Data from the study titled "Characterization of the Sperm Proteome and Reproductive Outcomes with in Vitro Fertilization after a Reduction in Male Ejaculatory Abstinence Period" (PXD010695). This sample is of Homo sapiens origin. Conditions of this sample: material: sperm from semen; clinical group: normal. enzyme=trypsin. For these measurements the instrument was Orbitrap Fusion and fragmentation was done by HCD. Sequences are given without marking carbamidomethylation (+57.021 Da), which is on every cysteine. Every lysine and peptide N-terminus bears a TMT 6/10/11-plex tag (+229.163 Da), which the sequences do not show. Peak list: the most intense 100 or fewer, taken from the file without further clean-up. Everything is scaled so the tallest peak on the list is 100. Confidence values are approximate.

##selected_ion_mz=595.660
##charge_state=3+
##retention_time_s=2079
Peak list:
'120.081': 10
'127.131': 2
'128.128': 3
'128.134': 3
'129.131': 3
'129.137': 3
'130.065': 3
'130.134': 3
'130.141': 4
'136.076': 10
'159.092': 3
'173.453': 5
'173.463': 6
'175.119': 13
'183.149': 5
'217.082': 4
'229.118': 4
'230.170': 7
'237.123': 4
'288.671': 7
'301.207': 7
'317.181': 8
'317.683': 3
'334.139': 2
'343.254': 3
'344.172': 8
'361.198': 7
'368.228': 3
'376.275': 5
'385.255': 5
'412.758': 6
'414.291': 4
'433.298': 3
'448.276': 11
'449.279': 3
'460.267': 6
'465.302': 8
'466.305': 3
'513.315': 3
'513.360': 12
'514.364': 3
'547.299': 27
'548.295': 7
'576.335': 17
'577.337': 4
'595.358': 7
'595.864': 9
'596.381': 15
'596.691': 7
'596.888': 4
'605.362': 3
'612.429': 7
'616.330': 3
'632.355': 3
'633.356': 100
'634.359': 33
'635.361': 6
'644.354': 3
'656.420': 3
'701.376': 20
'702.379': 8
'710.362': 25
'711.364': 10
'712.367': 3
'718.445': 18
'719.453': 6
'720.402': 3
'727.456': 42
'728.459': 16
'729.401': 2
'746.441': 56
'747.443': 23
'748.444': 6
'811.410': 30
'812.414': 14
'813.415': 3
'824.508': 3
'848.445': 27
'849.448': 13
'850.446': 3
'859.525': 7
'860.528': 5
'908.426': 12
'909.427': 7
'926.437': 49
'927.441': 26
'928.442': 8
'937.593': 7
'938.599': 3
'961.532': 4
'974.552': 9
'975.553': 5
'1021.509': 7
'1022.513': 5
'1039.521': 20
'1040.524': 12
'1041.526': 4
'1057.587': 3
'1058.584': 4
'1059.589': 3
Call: AFQGLLDTYSVWR, 90%
Mods: only the fixed ones | Formula: C81[13C]4H126N19[15N]O22 | Theoretical neutral mass: 1783.9460 Da | Matched intensity: 68% | Cleavages seen: 12 of 12 | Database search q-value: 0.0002 | Taxon: Homo sapiens | Neutral mass: 1783.958 Da | Order not shown by the fragments: none
What each peak is: 633.36 b4, 746.44 b5, 926.44 y7, 634.36 b4 M+1, 811.41 y6, 547.30 y4, 927.44 y7 M+1, 710.36 y5, 747.44 b5 M+1, 1039.52 y8, 718.45 a5, 576.34 b3, 812.41 y6 M+1, 175.12 y1, 1040.52 y8 M+1, 908.43 y7-18, 448.28 b2, 136.08 immonium Y, 711.36 y5 M+1, 120.08 immonium F, 974.55 b7, 928.44 y7 M+2, 344.17 y2-17, 1021.51 y8-18, 301.21 b1, 909.43 y7-18 M+1, 361.20 y2, 859.53 b6, 230.17 cleaved tag, 460.27 y3, 748.44 b5 M+2, 635.36 b4 M+2, 719.45 a5 M+1, 1022.51 y8-18 M+1, 860.53 b6 M+1, 975.55 b7 M+1, 1041.53 y8 M+2, 229.12 internal LD, 577.34 b3 M+1, 130.14 tag reporter, 217.08 internal DT, 159.09 immonium W, 813.42 y6 M+2, 605.36 a4, 712.37 y5 M+2, 128.13 tag reporter, 616.33 b4-17, 130.13 tag reporter, 1057.59 b8-18, 128.13 tag reporter, 129.14 tag reporter, 129.13 tag reporter, 449.28 b2 M+1, 127.13 tag reporter
Apparently also in the isolation window: LAVVDPLFGMQPIR, charge 3, m/z 595.68; its peaks: 385.26 y3, 414.29 b2, 513.32 y4, 513.36 b3, 612.43 b4, 644.35 y5, 701.38 y6, 727.46 b5, 824.51 b6, 848.45 y7, 937.59 b7, 961.53 y8, 1058.58 y9